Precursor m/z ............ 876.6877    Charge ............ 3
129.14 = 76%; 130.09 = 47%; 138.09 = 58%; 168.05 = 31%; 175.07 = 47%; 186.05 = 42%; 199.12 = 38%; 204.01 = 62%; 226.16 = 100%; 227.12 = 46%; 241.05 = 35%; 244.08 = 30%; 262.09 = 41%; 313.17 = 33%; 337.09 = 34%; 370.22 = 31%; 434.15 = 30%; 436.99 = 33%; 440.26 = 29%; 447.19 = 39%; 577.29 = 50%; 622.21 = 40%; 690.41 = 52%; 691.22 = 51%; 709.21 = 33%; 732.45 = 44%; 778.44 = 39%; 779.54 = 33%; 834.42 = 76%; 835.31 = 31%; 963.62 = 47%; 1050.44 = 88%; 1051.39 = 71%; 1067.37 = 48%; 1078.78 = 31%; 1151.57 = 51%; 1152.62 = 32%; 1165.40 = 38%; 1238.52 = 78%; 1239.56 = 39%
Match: S[+79.9663]HETNASGGDEPQSTSEGSIWESR
Chance of being right: 75%
Not ruled out: SHET[+79.9663]NASGGDEPQSTSEGSIWESR (prob. 15%); SHETNAS[+79.9663]GGDEPQSTSEGSIWESR (prob. 5%)
From protein: E3 ubiquitin-protein ligase parkin (Prkn, Q9WVS6)
Residues: 77-100
Observed mass: 2627.041 Da
Fragment assignments, assuming the first:
- 1050.44: y(9)
- 1238.52: y(11)
- 834.42: y(7)
- 1051.39: y(9) iso1
- 690.41: y(5)
- 1151.57: y(10)
- 577.29: y(4)
- 1067.37: b(11)-H3PO4
- 175.07: y(1)
- 963.62: y(8)
- 732.45: y(13)(2+)
- 262.09: y(2)
- 1239.56: y(11) iso1
- 1165.40: b(11)
- 1152.62: y(10) iso1
- 835.31: y(7) iso1
- 434.15: b(3)

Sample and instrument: In terms of species, the sample is from Mus musculus. The mass spectrometer was Orbitrap Fusion Lumos. Expect fragment mass errors of up to 0.5 m/z.